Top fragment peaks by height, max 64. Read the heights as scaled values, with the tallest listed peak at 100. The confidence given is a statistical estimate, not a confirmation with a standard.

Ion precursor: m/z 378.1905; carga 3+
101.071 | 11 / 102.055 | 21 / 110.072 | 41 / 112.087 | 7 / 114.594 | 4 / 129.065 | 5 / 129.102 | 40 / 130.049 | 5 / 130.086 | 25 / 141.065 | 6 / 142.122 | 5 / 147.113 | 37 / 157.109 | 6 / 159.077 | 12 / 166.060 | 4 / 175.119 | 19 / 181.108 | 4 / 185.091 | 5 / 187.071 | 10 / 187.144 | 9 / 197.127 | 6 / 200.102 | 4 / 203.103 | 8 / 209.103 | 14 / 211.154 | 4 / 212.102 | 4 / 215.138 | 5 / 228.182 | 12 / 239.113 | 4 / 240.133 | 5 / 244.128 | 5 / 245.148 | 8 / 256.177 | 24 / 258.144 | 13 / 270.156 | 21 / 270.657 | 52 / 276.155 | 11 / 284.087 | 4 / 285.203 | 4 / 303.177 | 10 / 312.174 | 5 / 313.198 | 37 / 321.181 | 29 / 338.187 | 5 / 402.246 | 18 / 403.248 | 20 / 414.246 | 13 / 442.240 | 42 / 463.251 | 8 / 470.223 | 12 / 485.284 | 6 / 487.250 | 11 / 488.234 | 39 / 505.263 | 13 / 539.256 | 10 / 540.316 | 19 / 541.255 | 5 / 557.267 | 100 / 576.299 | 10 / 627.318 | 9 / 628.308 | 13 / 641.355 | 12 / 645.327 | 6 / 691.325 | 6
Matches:
1. RVGEN[Deamidated]AQTEK (confidence 99%)
Modifications: deamidation on N5
Formula: C45H77N15O19
Error: -2.1 ppm
Explained intensity: 56%
Measured neutral mass: 1131.550 Da
What each peak is:
| m/z | ion |
|---|---|
| 557.267 | b5 |
| 442.240 | b4 |
| 129.102 | y1-H2O |
| 488.234 | y4-NH3 |
| 313.198 | b3 |
| 147.113 | y1 |
| 130.086 | y1-NH3 |
| 256.177 | b2 |
| 102.055 | immonium E |
| 258.144 | y2-H2O |
| 414.246 | a4 |
| 505.263 | y4 |
| 628.308 | b6 |
| 228.182 | a2 |
| 159.077 | int(GE-CO) |
| 101.071 | immonium Q |
| 487.250 | y4-H2O |
| 276.155 | y2 |
| 539.256 | b5-H2O |
| 576.299 | y5 |
| 187.071 | int(GE) |
| 112.087 | immonium R-NH3 |
| 691.325 | y6 |
| 244.128 | y4-H2O 2+ |
| 285.203 | a3 |
| 200.102 | int(AQ) |

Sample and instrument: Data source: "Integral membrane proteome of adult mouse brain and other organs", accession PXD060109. Sample species: Mus musculus. Recorded for this sample: genotype: wild type; material: lung; extract: integral membrane fraction (carbonate-extracted); time: adult. The proteins had been digested by trypsin.